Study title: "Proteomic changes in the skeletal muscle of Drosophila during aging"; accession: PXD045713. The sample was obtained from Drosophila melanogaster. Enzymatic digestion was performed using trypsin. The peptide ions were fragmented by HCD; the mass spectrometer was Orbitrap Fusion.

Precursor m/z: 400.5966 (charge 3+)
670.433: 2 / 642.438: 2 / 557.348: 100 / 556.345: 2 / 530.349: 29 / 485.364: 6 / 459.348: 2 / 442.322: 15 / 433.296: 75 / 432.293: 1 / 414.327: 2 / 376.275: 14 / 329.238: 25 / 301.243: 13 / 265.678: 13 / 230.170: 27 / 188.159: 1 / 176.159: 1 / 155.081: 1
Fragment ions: 376.275: y(1) +K[TMT6plex] | 433.296: y(2) +G | 530.349: y(3) +P | 265.678: y(3)++ | 329.238: b(1) +[TMT6plex]-V | 442.322: b(2) +I | 557.348: b(3) +D | 670.433: b(4) +I | 301.243: a(1) | 414.327: a(2) | 642.438: a(4) | 155.081: int(PG) | 230.170: whole tag
Peptide matches: {"[TMT6plex]-VIDIPGK[TMT6plex]": "98%"}
PTMs: a TMT 6/10/11-plex tag on the N-terminus and a TMT 6/10/11-plex tag on K7; Formula: C50[13C]8H100N10[15N]2O14; Calculated monoisotopic mass: 1198.7691 Da; Mass error: -0.9 ppm; Bonds covered: 6 of 6; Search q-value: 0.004; Stretches of unproven order: none